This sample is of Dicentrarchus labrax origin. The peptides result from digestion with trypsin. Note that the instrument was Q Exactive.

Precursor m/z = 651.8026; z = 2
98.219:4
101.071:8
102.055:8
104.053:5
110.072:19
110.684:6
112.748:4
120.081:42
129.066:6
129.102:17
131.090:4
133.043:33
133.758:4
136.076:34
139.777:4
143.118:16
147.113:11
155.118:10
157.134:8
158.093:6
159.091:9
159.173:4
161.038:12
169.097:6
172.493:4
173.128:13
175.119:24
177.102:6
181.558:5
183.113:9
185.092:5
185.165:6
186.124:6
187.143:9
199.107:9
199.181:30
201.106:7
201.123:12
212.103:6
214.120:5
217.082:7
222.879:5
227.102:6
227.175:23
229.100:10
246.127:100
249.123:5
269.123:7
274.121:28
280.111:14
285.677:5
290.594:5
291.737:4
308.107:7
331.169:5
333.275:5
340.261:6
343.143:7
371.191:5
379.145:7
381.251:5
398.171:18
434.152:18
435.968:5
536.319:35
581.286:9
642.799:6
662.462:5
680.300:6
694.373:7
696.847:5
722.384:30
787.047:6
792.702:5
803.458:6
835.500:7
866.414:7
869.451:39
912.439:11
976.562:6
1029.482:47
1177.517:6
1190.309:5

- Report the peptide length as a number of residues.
  10 residues long.

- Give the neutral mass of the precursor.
  Result 1301.591 Da; calc: (m/z − 1.00728) × 2.

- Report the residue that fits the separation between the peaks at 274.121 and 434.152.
  gap=160.031; residue=cysteine (C) with carbamidomethylation; residue mass=160.031

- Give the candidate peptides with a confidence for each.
    C(+57.02)LC(+57.02)FADTFLR 0.99

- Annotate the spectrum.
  [(120.08, "immonium F"), (133.04, "a1"), (158.09, "y1-NH3"), (175.12, "y1"), (217.08, "DT internal"), (246.13, "a2"), (249.12, "TF internal"), (274.12, "b2"), (280.11, "C(+57.02)F-CO internal"), (308.11, "C(+57.02)F internal"), (379.15, "C(+57.02)FA internal"), (434.15, "b3"), (536.32, "y4"), (642.80, "prec-H2O^2"), (722.38, "y6"), (869.45, "y7"), (1029.48, "y8")]

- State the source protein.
  LLGL scribble cell polarity complex component 1 (llgl1, A0A8C4DQN3), residues 728 to 737.

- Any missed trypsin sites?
  Zero missed sites.